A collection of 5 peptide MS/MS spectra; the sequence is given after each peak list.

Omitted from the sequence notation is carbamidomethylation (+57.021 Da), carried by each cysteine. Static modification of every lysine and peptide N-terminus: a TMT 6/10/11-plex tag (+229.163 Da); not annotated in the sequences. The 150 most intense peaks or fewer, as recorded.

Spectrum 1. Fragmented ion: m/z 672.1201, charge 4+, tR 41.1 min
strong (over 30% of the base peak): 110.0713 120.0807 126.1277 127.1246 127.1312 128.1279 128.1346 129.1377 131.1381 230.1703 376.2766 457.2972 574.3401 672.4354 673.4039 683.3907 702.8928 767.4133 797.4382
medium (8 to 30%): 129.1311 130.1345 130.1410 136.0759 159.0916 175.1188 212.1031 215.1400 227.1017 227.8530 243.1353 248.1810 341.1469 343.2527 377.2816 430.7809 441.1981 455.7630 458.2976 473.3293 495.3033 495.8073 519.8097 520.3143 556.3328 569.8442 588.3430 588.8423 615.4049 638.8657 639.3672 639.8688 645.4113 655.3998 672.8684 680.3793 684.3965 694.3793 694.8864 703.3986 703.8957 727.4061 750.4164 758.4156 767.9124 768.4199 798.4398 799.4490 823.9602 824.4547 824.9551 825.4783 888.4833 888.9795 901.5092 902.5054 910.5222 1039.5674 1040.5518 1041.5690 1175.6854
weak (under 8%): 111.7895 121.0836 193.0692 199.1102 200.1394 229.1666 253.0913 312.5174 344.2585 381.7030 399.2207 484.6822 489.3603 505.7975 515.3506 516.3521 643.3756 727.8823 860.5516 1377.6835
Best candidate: LNPENLELEQTWETNIRK
Conf.: 0.99
Fragment matches:
376.2766: y1 +K
860.5516: y5
430.7809: y5++
495.3033: y6++ +E
1175.6854: y7 +W
588.3430: y7++
638.8657: y8++ +T
702.8928: y9++ +Q
767.4133: y10++ +E
823.9602: y11++ +L
888.4833: y12++ +E
343.2527: b1 +L
457.2972: b2 +N
683.3907: b4 +PE
797.4382: b5 +N
910.5222: b6 +L
1039.5674: b7 +E
515.3506: y2-NH3
694.3793: y9-NH3++
758.4156: y10-H2O++
655.3998: a4
199.1102: int PE-CO
212.1031: int NP
215.1400: int LE-CO
227.1017: int PE
243.1353: int LE
341.1469: int NPE
159.0916: imm(W)
230.1703: whole tag
126.1277: reporter ion
127.1246: reporter ion
127.1312: reporter ion
128.1279: reporter ion
128.1346: reporter ion
129.1311: reporter ion
129.1377: reporter ion
130.1345: reporter ion
130.1410: reporter ion
131.1381: reporter ion
344.2585: b1 isotope
377.2816: y1 isotope
458.2976: b2 isotope
495.8073: y6++ isotope
588.8423: y7++ isotope
639.3672: y8++ isotope
639.8688: y8++ 2nd isotope
684.3965: b4 isotope
694.8864: y9-NH3++ isotope
703.3986: y9++ isotope
703.8957: y9++ 2nd isotope
767.9124: y10++ isotope
768.4199: y10++ 2nd isotope
798.4398: b5 isotope
799.4490: b5 2nd isotope
824.4547: y11++ isotope
824.9551: y11++ 2nd isotope
888.9795: y12++ isotope

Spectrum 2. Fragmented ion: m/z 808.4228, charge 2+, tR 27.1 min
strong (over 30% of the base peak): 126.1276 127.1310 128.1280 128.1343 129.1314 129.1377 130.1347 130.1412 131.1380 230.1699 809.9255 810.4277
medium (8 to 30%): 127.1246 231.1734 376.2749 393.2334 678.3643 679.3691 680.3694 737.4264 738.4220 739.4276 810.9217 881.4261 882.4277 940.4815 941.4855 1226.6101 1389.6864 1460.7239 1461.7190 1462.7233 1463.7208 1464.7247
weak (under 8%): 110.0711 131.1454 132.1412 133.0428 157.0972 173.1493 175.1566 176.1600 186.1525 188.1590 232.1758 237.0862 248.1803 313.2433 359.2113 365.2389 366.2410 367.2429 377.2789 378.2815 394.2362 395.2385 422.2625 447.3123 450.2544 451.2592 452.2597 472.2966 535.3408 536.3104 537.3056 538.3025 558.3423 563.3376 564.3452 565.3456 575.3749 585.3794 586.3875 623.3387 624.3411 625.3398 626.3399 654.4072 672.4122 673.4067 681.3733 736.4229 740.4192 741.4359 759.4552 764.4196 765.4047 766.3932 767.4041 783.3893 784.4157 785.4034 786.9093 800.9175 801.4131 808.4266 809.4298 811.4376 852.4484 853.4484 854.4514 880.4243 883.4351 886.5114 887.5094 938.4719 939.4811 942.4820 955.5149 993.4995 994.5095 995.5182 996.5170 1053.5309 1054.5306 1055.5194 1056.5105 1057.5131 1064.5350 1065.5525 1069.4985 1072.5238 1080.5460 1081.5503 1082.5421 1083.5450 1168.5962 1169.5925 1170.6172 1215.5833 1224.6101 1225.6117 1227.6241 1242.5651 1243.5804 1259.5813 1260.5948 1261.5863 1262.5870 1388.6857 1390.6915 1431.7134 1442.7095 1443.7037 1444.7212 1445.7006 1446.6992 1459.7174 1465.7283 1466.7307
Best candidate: YGLDSDLSCK
Conf.: 0.99
Fragment matches:
376.2749: y1 +K
536.3104: y2 +C
623.3387: y3 +S
736.4229: y4 +L
938.4719: y6 +SD
393.2334: b1 +Y
450.2544: b2 +G
563.3376: b3 +L
678.3643: b4 +D
765.4047: b5 +S
880.4243: b6 +D
993.4995: b7 +L
1080.5460: b8 +S
365.2389: a1
422.2625: a2
535.3408: a3
808.4266: prec++
133.0428: imm(C(cam))
230.1699: whole tag
126.1276: reporter ion
127.1246: reporter ion
127.1310: reporter ion
128.1280: reporter ion
128.1343: reporter ion
129.1314: reporter ion
129.1377: reporter ion
130.1347: reporter ion
130.1412: reporter ion
131.1380: reporter ion
131.1454: reporter ion
132.1412: reporter ion isotope
231.1734: whole tag isotope
232.1758: whole tag 2nd isotope
377.2789: y1 isotope
378.2815: y1 2nd isotope
394.2362: b1 isotope
395.2385: b1 2nd isotope
451.2592: b2 isotope
452.2597: b2 2nd isotope

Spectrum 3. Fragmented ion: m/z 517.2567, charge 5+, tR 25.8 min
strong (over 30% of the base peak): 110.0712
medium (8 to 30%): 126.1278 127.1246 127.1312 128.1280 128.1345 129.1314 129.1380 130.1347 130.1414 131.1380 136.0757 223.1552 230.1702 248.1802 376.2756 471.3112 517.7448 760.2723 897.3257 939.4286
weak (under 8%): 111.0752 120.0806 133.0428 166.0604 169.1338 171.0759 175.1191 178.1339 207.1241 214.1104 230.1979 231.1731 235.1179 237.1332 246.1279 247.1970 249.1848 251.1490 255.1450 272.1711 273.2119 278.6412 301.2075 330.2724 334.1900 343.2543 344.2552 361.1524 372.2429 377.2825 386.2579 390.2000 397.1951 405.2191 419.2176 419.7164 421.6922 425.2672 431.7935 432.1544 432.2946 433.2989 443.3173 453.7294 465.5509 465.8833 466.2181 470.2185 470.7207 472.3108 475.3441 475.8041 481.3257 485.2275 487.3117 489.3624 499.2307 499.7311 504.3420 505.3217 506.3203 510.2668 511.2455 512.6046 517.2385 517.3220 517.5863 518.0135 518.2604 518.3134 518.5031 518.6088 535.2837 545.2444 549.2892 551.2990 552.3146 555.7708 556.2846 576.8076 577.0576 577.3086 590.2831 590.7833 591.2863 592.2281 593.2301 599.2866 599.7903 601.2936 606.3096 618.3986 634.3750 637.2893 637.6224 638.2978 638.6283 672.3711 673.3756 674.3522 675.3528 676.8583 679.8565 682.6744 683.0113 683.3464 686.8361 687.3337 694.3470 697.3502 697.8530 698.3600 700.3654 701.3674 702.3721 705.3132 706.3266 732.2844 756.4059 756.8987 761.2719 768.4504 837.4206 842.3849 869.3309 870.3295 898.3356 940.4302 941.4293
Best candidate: CPNVHCLSPVHIPHLCCPR
Conf.: 0.99
Fragment matches:
175.1191: y1 +R
272.1711: y2 +P
592.2281: y4 +CC
705.3132: y5 +L
842.3849: y6 +H
421.6922: y6++
939.4286: y7 +P
470.2185: y7++
397.1951: y9+++ +HI
390.2000: b1 +C
601.2936: b3 +PN
700.3654: b4 +V
837.4206: b5 +H
419.2176: b5++
499.2307: b6++ +C
555.7708: b7++ +L
599.2866: b8++ +S
697.3502: b10++ +PV
255.1450: y2-NH3
590.2831: b8-H2O++
672.3711: a4
207.1241: int PH-CO
223.1552: int HI-CO
235.1179: int PH
237.1332: int VH
251.1490: int HI
334.1900: int PVH
361.1524: int CLS
110.0712: imm(H)
133.0428: imm(C(cam))
230.1702: whole tag
126.1278: reporter ion
127.1246: reporter ion
127.1312: reporter ion
128.1280: reporter ion
128.1345: reporter ion
129.1314: reporter ion
129.1380: reporter ion
130.1347: reporter ion
130.1414: reporter ion
131.1380: reporter ion
111.0752: imm(H) isotope
231.1731: whole tag isotope
419.7164: b5++ isotope
470.7207: y7++ isotope
499.7311: b6++ isotope
590.7833: b8-H2O++ isotope
591.2863: b8-H2O++ 2nd isotope
593.2301: y4 isotope
599.7903: b8++ isotope
673.3756: a4 isotope
697.8530: b10++ isotope
698.3600: b10++ 2nd isotope
701.3674: b4 isotope
940.4302: y7 isotope
941.4293: y7 2nd isotope

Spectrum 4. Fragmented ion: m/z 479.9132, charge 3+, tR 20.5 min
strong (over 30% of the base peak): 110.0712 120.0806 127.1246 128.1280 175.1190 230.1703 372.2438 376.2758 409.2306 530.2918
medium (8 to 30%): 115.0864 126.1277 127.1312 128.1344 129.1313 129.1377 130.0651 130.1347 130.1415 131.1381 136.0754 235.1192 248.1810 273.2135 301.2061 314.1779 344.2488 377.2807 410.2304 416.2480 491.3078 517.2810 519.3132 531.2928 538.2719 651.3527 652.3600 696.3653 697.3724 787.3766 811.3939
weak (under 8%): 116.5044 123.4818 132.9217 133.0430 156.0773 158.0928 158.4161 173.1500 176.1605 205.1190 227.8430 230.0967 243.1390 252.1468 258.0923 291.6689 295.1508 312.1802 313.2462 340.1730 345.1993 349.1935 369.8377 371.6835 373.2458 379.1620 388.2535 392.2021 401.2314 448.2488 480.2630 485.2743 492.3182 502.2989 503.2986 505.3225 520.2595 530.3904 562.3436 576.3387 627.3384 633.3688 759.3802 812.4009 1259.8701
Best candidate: WNPCLEPHR
Conf.: 0.99
Fragment matches:
175.1190: y1 +R
312.1802: y2 +H
409.2306: y3 +P
205.1190: y3++
538.2719: y4 +E
651.3527: y5 +L
811.3939: y6 +C
416.2480: b1 +W
530.2918: b2 +N
627.3384: b3 +P
787.3766: b4 +C
158.0928: y1-NH3
295.1508: y2-NH3
392.2021: y3-NH3
520.2595: y4-H2O
388.2535: a1
502.2989: a2
759.3802: a4
230.0967: int PC-CO
235.1192: int PH
258.0923: int PC
110.0712: imm(H)
133.0430: imm(C(cam))
230.1703: whole tag
126.1277: reporter ion
127.1246: reporter ion
127.1312: reporter ion
128.1280: reporter ion
128.1344: reporter ion
129.1313: reporter ion
129.1377: reporter ion
130.1347: reporter ion
130.1415: reporter ion
131.1381: reporter ion
410.2304: y3 isotope
503.2986: a2 isotope
531.2928: b2 isotope
652.3600: y5 isotope
812.4009: y6 isotope

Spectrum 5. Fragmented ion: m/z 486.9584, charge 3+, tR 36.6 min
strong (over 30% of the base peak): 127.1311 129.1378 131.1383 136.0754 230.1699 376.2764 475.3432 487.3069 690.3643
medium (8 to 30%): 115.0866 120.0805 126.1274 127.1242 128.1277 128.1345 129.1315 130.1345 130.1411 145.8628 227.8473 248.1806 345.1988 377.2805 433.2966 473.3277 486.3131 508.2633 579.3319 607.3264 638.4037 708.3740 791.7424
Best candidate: DYVTLYVK
Conf.: 0.99
Fragment matches:
376.2764: y1 +K
475.3432: y2 +V
638.4037: y3 +Y
345.1988: b1 +D
508.2633: b2 +Y
607.3264: b3 +V
708.3740: b4 +T
690.3643: b4-H2O
579.3319: a3
136.0754: imm(Y)
230.1699: whole tag
126.1274: reporter ion
127.1242: reporter ion
127.1311: reporter ion
128.1277: reporter ion
128.1345: reporter ion
129.1315: reporter ion
129.1378: reporter ion
130.1345: reporter ion
130.1411: reporter ion
131.1383: reporter ion
377.2805: y1 isotope

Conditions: organism=Homo sapiens. Vitreous lysed with protease and phosphatase inhibitors, acetone-precipitated, trypsin-digested, TMT-labelled, high-pH RP fractionated into 9 fractions, IMAC phosphopeptide enrichment; nanoLC-MS/MS on Orbitrap Exploris 480 with FAIMS, DDA HCD. Experimental condition: material: vitreous humor. The enzyme used for digestion was trypsin. Spectra from Orbitrap Exploris 480, fragmentation method HCD.